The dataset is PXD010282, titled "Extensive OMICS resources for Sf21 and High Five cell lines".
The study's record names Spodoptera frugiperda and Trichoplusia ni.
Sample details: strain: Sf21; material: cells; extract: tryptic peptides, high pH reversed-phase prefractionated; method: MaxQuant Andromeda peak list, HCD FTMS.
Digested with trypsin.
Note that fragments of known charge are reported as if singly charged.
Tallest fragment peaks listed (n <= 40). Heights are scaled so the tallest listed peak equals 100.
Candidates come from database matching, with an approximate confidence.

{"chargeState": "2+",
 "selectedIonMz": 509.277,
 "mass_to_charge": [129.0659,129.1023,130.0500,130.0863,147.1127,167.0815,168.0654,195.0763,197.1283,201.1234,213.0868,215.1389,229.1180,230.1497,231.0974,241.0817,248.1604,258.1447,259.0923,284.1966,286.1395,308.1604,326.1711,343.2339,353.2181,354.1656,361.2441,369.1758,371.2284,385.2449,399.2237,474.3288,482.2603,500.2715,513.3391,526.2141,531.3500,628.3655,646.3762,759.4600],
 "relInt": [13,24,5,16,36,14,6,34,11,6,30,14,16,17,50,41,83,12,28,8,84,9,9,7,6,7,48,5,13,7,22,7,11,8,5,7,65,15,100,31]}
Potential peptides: {"EEIDGLLTK": "99%"}
Mods: none
Formula: C44H76N10O17
Intensity explained: 84%
Residues whose order the peaks leave open: none
Fragment assignments: y1-H2O = 129.10 | y1-NH3 = 130.09 | y1 = 147.11 | LT-H2O internal = 197.13 | ID-CO internal = 201.12 | LT internal = 215.14 | ID internal = 229.12 | y2-H2O = 230.15 | a2 = 231.10 | b2-H2O = 241.08 | y2 = 248.16 | b2 = 259.09 | GLL internal = 284.20 | IDG internal = 286.14 | y3-H2O = 343.23 | b3-H2O = 354.17 | y3 = 361.24 | y7-H2O(2+) = 371.23 | GLLT internal = 385.24 | IDGL internal = 399.22 | y4 = 474.33 | p-H2O(2+) = 500.27 | y5-H2O = 513.34 | b5-H2O = 526.21 | y5 = 531.35 | y6-H2O = 628.37 | y6 = 646.38 | y7 = 759.46